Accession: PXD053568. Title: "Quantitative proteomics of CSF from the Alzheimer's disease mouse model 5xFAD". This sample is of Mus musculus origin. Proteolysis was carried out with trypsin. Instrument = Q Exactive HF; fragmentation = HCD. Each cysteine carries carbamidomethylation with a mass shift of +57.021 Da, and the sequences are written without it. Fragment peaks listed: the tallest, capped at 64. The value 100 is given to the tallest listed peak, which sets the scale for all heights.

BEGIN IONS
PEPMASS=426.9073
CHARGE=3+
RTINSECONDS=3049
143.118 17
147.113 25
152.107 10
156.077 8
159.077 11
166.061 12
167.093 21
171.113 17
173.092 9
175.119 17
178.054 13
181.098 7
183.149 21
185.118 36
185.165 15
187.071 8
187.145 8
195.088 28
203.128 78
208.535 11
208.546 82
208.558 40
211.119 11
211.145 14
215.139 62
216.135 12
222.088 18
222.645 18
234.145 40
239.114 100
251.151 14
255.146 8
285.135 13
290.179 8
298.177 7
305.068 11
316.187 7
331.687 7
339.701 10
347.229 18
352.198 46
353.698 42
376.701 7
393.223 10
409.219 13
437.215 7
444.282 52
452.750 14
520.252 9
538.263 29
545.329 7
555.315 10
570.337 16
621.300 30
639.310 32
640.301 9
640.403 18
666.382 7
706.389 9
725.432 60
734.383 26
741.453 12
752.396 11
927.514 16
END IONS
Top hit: THLGETLT(-h2o)PLSK
Posterior probability: 0.85
Could also be: none found
Precursor error: +1.7 ppm | Cleavages seen: 11 of 11 | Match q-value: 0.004 | Observed mass: 1277.700 Da
Explained peaks: 147.113 -> y1, 211.119 -> a2, 216.135 -> y2-18, 222.645 -> y4^2, 234.145 -> y2, 239.114 -> b2, 298.177 -> TLT(-h2o) internal, 347.229 -> y3, 352.198 -> b3, 376.701 -> b7^2, 393.223 -> y11^3, 409.219 -> b4, 437.215 -> HLGE internal, 444.282 -> y4, 520.252 -> b5-18, 538.263 -> b5, 621.300 -> b6-18, 639.310 -> b6, 640.403 -> y6, 734.383 -> b7-18, 741.453 -> y7, 752.396 -> b7, 927.514 -> y9